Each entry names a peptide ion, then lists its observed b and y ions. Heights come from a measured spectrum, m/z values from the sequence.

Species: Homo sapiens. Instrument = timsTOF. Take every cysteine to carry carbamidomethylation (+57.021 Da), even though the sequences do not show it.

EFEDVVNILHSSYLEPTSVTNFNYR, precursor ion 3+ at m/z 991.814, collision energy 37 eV
406.16 91 b3+
452.23 66 y3+
521.19 41 b4+
599.80 100 y10++
664.32 75 y11++
814.38 33 y6+
888.43 50 b15++
913.45 16 y7+
1101.53 43 y9+
1198.59 55 y10+

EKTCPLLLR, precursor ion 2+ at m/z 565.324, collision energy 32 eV
258.14 39 b2+
288.20 39 y2+
359.19 23 b3+
401.29 14 y3+
514.37 15 y4+
519.22 46 b4+
611.42 100 y5+
729.36 31 b6+
771.45 23 y6+
872.50 41 y7+
955.53 19 b8+

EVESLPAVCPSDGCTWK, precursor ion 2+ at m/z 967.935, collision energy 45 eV
358.16 35 b3+
445.19 100 b4+
558.28 77 b5+
651.29 72 y5+
726.37 20 b7+
825.44 34 b8+
950.40 63 y8+
1110.43 27 y9+
1209.50 10 y10+
1377.59 35 y12+

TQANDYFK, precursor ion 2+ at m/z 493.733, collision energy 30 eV
294.18 23 y2+
457.24 50 y3+
530.22 19 b5+
572.27 30 y4+
686.31 33 y5+
693.28 23 b6+
757.35 100 y6+
885.41 16 y7+

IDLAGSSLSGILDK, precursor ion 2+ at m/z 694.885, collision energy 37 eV
342.20 30 b3+
375.22 66 y3+
413.24 44 b4+
470.26 68 b5+
545.33 100 y5+
632.36 54 y6+
745.45 31 y7+
832.48 58 y8+
919.51 91 y9+
976.53 25 y10+
1047.57 34 y11+

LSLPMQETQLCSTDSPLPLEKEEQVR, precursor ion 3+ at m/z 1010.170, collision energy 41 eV
459.24 70 y7++
531.29 54 y4+
770.40 100 y13++
917.47 9 y7+
944.46 39 y16++
1065.03 41 y18++
1115.55 8 y19++
1127.61 29 y9+
1141.59 30 b10+
1244.11 45 y21++
1358.15 75 y23++